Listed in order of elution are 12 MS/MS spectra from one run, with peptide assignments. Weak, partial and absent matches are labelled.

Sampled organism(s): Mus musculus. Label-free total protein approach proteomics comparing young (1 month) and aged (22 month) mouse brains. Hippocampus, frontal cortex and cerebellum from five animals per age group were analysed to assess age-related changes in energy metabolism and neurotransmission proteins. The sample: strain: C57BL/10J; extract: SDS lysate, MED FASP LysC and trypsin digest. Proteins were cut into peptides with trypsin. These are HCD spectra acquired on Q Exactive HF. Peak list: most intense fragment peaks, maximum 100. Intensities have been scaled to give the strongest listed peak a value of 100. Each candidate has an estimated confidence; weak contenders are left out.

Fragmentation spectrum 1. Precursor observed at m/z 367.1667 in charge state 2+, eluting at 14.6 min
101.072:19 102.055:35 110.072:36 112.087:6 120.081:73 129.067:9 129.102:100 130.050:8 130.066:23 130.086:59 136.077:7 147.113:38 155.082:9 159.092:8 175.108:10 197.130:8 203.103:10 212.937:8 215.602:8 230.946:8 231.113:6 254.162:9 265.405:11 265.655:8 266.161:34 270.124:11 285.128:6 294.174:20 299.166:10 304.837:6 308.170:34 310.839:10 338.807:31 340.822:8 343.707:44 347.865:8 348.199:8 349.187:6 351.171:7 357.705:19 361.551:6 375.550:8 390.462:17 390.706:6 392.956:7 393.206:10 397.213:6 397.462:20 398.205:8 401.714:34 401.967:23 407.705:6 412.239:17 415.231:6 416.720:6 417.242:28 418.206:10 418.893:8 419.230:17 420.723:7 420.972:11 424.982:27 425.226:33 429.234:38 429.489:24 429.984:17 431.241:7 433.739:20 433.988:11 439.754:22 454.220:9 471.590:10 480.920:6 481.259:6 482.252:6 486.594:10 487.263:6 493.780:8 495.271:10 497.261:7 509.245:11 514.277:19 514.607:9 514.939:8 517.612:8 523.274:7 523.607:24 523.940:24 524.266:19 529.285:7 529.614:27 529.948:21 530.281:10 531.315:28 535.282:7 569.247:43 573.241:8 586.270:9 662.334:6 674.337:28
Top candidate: none found

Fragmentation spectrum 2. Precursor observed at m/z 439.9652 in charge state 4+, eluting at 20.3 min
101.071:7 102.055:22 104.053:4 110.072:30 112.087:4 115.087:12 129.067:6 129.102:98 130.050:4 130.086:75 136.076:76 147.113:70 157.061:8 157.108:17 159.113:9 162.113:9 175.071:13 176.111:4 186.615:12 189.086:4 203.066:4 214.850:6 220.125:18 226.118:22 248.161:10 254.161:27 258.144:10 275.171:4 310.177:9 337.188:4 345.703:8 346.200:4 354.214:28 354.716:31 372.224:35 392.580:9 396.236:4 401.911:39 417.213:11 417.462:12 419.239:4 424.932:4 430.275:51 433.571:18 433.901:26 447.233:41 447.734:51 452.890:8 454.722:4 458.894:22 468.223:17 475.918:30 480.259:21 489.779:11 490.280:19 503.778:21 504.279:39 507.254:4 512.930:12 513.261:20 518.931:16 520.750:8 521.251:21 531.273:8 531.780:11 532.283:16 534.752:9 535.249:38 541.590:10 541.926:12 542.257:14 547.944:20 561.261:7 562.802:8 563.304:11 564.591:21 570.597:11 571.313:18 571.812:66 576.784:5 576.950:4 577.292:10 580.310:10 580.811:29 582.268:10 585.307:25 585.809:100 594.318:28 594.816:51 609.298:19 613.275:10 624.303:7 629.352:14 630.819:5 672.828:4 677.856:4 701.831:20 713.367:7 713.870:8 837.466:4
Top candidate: no peptide assigned

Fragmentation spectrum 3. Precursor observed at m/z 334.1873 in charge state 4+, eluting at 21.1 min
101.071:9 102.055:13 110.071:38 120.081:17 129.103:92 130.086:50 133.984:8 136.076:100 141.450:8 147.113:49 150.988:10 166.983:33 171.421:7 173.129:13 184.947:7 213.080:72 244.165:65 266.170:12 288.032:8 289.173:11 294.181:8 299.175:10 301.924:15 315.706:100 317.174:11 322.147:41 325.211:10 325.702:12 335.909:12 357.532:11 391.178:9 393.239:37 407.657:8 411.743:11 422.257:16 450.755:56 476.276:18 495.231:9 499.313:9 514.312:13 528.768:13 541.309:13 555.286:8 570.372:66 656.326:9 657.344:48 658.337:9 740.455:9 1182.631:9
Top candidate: unassigned

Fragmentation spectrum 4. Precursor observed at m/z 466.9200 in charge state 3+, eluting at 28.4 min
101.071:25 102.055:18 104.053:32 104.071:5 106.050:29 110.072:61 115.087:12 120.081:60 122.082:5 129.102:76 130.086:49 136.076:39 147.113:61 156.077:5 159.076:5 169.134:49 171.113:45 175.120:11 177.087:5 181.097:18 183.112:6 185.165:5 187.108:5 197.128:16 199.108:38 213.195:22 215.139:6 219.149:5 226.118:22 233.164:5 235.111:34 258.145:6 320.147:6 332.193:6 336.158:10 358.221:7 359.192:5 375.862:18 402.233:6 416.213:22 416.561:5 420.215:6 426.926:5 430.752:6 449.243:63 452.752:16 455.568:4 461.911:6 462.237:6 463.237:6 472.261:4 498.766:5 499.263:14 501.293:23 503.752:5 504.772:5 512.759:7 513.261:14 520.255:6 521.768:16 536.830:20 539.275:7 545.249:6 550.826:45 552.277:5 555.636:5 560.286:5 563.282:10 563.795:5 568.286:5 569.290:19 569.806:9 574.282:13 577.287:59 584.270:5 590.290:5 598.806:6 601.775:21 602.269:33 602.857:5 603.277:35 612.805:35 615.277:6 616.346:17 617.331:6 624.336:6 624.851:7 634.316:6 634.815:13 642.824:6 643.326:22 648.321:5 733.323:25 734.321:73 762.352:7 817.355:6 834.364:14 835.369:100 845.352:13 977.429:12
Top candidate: none found

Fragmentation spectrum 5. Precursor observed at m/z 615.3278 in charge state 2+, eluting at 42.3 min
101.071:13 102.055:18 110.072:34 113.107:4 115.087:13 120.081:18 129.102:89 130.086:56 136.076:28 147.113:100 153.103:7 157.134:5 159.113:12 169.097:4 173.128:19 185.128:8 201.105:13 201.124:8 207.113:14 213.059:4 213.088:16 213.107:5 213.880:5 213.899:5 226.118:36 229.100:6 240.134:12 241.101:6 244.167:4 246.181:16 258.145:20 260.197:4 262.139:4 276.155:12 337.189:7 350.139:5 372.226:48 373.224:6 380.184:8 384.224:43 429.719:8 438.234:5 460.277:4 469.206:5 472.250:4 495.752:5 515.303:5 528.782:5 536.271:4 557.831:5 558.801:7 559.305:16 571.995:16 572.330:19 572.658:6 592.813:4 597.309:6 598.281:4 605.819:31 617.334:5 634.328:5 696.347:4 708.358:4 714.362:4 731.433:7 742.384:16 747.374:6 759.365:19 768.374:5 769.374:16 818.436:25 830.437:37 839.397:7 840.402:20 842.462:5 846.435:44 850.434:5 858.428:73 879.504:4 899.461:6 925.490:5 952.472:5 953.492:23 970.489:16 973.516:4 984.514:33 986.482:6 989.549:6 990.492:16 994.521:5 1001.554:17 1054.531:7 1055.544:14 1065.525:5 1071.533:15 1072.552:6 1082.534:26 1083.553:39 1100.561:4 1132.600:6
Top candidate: no reliable match

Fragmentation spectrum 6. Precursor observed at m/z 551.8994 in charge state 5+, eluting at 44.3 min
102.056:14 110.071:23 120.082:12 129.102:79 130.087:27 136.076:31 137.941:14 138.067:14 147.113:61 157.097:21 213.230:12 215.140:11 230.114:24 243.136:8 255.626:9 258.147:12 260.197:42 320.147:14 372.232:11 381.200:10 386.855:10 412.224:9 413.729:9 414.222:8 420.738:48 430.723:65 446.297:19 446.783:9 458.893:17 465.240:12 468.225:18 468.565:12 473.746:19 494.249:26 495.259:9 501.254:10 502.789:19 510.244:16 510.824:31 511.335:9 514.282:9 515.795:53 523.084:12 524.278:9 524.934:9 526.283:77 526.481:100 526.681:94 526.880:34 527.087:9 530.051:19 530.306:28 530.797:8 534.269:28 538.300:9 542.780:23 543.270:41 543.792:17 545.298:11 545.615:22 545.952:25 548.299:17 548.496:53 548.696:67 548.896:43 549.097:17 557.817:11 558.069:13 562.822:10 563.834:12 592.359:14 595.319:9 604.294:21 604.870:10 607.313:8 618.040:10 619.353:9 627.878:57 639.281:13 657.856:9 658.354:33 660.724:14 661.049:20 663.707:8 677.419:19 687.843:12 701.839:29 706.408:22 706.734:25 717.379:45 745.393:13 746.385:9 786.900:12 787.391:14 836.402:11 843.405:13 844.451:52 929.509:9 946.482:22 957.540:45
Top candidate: not identified

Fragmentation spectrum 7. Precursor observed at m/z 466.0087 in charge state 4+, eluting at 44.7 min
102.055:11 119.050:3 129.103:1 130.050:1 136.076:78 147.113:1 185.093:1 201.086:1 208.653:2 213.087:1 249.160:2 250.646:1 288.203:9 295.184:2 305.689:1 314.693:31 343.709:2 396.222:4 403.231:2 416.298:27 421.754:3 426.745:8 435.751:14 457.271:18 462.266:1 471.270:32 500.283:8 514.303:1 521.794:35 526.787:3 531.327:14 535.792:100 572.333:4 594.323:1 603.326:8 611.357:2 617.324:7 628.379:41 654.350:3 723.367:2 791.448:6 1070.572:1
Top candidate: no peptide assigned

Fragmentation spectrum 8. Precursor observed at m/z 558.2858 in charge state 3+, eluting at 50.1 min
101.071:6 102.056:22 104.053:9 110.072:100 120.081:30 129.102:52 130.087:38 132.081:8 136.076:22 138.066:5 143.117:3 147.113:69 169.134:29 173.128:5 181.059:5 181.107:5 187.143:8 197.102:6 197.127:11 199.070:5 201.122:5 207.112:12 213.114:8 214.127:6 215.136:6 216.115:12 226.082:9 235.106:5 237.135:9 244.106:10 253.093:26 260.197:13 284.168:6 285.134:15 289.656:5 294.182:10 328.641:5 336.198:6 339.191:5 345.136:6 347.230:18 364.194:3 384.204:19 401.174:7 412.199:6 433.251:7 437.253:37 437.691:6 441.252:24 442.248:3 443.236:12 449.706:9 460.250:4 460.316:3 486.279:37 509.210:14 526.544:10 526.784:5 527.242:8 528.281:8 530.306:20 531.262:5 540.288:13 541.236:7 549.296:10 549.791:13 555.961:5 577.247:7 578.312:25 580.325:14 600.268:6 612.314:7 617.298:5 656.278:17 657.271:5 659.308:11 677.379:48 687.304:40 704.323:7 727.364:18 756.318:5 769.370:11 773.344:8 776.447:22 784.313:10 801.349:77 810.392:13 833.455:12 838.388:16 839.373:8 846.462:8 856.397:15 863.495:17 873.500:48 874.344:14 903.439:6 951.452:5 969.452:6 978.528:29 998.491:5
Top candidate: unidentified

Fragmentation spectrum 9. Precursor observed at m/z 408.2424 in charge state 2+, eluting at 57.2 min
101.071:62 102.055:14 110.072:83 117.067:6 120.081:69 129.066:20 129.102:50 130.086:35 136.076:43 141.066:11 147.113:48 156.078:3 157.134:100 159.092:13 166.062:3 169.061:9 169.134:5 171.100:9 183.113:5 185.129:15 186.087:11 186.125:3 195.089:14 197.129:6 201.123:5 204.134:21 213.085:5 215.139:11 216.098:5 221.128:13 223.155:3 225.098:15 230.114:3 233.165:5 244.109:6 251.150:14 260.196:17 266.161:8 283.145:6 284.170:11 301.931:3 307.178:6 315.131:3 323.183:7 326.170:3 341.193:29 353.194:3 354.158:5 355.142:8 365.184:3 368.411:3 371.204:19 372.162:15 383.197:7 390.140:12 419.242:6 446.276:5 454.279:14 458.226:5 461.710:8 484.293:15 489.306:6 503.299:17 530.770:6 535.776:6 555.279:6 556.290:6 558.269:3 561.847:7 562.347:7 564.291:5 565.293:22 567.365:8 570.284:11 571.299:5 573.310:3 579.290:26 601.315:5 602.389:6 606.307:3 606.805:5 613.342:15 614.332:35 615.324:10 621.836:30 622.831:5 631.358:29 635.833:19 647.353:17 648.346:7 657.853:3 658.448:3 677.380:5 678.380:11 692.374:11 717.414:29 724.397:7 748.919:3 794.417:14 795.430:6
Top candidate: AIQGWLK
Est. probability: 85%
Identified fragments:
  101.071 imm. Q
  129.102 y(1)-H2O
  130.086 y(1)-NH3
  147.113 y(1)
  157.134 a(2)
  159.092 imm. W
  185.129 b(2)
  260.196 y(2)
  446.276 y(3)
  503.299 y(4)
  556.290 b(5)
  614.332 y(5)-NH3
  631.358 y(5)
Probable second peptide in the scan: ANELFYLSHK [z=3] - b(2) 186.087, y(2) 284.170, b(3) 315.131, y(3) 371.204, y(5) 647.353, y(6) 794.417

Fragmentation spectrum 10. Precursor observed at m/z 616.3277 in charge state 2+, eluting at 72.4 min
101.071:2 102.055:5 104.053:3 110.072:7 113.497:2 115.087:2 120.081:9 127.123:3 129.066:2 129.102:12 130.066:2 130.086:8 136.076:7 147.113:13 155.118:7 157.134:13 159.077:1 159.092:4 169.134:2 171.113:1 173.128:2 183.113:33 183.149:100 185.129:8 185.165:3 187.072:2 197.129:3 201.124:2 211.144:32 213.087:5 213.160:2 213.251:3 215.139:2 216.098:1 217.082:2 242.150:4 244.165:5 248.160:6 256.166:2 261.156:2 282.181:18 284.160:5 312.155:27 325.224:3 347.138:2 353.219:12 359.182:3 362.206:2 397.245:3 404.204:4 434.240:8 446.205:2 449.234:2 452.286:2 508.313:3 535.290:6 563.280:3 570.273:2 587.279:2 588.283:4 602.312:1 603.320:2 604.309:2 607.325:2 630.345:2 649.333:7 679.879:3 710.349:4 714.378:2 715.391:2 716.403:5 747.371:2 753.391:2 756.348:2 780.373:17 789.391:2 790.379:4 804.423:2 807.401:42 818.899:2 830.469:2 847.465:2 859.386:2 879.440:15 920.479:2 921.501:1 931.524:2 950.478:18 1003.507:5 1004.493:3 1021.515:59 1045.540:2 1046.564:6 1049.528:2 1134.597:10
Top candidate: no confident match

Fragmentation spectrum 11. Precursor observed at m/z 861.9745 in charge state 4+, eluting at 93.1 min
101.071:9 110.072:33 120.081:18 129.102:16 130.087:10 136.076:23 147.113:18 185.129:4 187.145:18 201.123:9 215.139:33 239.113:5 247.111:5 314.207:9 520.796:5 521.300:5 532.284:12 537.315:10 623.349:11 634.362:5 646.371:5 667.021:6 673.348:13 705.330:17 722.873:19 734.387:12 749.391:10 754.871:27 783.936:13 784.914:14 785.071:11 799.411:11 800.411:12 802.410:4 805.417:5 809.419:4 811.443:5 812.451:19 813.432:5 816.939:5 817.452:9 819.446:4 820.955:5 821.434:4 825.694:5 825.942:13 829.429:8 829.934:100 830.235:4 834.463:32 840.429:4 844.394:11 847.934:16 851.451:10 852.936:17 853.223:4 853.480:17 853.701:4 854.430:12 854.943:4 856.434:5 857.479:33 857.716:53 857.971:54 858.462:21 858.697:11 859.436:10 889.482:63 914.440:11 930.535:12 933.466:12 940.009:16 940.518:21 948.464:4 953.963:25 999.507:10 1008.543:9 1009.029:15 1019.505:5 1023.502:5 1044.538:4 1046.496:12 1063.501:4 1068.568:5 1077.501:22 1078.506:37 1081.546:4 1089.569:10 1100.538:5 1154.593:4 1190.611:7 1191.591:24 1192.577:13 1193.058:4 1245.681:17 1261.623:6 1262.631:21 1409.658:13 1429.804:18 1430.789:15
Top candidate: not identified
Several fragments fit a peptide of similar m/z: TLVM(ox)AIYDFDRFSK [z=2] - y(1) 147.113, b(2) 215.139, b(3) 314.207, b(5) 532.284, y(4) 537.315, y(6) 799.411, y(7) 914.440, y(8) 1077.501, y(10) 1261.623

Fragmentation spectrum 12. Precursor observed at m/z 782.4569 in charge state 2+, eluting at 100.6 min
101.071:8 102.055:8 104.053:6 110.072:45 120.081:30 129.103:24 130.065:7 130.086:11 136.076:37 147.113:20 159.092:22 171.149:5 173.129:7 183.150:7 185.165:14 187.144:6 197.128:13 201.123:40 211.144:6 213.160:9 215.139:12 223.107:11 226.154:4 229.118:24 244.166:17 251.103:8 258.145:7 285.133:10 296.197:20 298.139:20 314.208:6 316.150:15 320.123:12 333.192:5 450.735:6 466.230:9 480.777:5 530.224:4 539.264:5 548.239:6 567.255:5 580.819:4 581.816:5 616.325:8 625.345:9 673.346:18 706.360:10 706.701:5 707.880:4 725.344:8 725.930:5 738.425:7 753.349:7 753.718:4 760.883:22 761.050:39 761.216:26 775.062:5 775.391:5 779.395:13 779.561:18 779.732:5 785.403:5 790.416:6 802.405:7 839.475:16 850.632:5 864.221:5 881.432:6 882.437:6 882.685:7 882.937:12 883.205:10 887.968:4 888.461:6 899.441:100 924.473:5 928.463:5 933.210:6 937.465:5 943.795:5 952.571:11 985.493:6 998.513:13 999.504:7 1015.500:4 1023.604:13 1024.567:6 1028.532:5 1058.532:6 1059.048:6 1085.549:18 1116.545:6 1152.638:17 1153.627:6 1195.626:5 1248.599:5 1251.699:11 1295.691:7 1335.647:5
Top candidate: no confident match